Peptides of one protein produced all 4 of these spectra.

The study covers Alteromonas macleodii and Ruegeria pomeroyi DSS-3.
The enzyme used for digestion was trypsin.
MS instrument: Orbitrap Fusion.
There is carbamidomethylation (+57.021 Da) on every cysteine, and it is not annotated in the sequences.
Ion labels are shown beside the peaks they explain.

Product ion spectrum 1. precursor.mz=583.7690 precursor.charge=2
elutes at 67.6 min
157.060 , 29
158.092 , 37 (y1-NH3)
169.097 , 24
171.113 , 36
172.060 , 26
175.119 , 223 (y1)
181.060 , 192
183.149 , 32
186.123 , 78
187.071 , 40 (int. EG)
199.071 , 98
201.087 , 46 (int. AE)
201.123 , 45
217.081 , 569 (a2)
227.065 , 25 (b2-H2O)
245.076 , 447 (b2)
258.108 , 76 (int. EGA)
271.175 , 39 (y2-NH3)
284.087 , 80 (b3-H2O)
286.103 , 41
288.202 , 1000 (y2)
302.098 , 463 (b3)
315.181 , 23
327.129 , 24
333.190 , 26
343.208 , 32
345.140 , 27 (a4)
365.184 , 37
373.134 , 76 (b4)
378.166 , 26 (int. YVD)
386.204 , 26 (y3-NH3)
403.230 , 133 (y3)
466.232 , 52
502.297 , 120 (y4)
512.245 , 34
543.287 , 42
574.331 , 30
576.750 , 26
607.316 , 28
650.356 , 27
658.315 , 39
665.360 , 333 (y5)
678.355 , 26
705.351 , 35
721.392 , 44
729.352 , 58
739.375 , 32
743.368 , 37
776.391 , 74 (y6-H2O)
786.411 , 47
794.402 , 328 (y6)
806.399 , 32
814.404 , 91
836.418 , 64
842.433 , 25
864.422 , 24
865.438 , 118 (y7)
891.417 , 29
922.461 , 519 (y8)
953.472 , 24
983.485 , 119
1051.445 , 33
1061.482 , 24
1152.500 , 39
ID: DEGAEYVDIR (confident, 99%)

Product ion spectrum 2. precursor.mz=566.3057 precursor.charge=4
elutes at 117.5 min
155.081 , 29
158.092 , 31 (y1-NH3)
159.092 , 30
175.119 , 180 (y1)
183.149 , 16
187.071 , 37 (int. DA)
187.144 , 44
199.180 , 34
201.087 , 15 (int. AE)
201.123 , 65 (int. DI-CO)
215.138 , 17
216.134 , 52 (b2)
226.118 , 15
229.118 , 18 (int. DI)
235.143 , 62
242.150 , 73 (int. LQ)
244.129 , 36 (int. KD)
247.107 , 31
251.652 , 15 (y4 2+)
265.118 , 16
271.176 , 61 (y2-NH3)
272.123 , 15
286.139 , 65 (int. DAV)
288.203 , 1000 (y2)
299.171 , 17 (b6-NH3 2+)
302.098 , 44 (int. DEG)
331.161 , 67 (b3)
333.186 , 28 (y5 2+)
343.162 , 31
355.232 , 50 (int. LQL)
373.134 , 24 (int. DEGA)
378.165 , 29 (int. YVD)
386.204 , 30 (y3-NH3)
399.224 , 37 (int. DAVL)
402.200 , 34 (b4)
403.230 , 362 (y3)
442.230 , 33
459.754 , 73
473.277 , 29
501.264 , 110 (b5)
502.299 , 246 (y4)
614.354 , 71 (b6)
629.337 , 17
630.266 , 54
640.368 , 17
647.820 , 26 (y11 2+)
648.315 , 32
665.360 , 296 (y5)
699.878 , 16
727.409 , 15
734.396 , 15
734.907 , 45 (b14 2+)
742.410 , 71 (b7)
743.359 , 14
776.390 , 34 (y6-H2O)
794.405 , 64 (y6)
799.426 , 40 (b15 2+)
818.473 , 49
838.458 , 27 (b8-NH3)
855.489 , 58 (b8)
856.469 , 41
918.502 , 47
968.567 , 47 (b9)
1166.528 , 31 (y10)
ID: SKDAVLQLIKDEGAEYVDIR (confident, 99%)

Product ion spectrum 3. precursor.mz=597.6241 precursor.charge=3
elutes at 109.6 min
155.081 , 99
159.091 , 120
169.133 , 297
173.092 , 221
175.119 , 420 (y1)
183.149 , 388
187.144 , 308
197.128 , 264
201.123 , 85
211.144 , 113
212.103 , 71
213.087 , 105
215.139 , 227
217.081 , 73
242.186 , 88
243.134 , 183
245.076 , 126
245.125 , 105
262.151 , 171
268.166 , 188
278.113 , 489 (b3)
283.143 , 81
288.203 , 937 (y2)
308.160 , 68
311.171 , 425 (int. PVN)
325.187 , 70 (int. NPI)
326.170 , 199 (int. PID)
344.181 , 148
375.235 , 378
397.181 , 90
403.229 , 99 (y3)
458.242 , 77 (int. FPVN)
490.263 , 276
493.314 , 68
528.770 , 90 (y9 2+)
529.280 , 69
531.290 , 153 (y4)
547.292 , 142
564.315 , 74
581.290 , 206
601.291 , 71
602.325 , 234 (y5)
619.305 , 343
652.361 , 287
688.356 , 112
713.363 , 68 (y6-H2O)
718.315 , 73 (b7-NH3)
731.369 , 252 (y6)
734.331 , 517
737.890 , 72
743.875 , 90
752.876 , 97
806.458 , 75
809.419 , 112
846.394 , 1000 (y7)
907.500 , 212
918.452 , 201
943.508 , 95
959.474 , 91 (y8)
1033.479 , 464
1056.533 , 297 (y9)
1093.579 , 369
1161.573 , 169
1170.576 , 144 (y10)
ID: GGYFPVNPIDEAQDLR (fairly confident, 90%)
Likely also present: ATLETLKDALDEDISR/3 at m/z 597.31, with 173.092 [b2]; 262.151 [y2]; 375.235 [y3]; 490.263 [y4]; 619.305 [y5]; 734.331 [y6]; 918.452 [y8]; 943.508 [b9]; 1033.479 [y9]; 1161.573 [y10]

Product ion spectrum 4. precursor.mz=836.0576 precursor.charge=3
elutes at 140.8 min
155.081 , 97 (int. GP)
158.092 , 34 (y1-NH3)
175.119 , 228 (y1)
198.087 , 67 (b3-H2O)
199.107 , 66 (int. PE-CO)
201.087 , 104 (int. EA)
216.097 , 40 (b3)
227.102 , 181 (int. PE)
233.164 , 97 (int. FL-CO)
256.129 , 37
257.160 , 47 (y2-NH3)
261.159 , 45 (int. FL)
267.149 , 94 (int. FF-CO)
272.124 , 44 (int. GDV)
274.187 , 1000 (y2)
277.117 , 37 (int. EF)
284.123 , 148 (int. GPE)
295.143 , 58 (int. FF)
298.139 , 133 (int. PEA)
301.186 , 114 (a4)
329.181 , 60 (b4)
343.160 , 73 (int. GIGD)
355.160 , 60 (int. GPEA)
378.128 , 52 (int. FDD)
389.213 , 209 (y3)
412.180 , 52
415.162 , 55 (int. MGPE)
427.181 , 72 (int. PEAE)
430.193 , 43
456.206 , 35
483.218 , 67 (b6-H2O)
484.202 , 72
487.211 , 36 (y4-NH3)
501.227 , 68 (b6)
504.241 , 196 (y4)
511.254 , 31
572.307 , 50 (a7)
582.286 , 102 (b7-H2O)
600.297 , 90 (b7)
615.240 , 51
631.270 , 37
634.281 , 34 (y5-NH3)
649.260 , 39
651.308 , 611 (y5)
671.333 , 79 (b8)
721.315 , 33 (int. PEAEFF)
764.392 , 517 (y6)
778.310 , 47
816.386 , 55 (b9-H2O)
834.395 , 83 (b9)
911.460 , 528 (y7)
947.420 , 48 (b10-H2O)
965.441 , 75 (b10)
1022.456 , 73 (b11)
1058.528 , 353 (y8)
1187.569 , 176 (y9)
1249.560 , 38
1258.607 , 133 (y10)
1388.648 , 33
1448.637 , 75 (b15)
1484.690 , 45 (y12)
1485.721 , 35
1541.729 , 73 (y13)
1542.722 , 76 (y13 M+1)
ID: ASGIGDVAYMGPEAEFFLFDDVR (confident, 99%)

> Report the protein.
Glutamine synthetase (glnA, Q5LR37, Ruegeria pomeroyi).

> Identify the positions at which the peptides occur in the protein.
SKDAVLQLIKDEGAEYVDIR (2-21), DEGAEYVDIR (12-21), ASGIGDVAYMGPEAEFFLFDDVR (118-140), GGYFPVNPIDEAQDLR (178-193).

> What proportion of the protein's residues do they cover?
Covered residues: 59/468 (13%).